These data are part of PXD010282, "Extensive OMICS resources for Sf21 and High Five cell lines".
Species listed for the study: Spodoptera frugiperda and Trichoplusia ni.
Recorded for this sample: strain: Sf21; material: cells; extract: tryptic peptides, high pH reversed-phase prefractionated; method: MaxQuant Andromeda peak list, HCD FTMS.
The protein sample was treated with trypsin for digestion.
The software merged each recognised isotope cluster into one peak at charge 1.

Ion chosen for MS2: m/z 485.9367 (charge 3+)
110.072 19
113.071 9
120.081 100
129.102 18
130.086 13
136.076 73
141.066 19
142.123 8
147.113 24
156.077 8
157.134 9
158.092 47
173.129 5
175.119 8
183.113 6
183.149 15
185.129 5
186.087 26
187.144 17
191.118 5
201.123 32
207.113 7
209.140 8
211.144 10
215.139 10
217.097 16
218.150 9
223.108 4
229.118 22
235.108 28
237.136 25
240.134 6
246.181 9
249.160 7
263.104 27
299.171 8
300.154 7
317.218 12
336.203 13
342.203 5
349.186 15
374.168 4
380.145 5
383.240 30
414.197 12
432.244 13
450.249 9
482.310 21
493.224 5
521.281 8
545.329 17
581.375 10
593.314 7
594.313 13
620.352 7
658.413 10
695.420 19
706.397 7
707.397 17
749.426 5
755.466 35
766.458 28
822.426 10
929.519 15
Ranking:
* NALDLYANVVHVK [0.99]
Modified residues: none
Precursor mass error: +0.1 ppm
Matched intensity: 40%
Cleavages seen: 11 of 12
Neutral mass: 1454.788 Da
Residues whose order the peaks leave open: N1-A2
Peak identities: H immonium at 110.072, y1-H2O at 129.102, y1-NH3 at 130.086, Y immonium at 136.076, y1 at 147.113, a2 at 158.092, b2 at 186.087, y2 at 246.181, b3 at 299.171, internal ALD at 300.154, internal VVH at 336.203, internal LDL at 342.203, y3 at 383.240, b4 at 414.197, internal NVVH at 450.249, y4 at 482.310, y5 at 581.375, y6 at 695.420, y7-NH3 at 749.426, y7 at 766.458, y8 at 929.519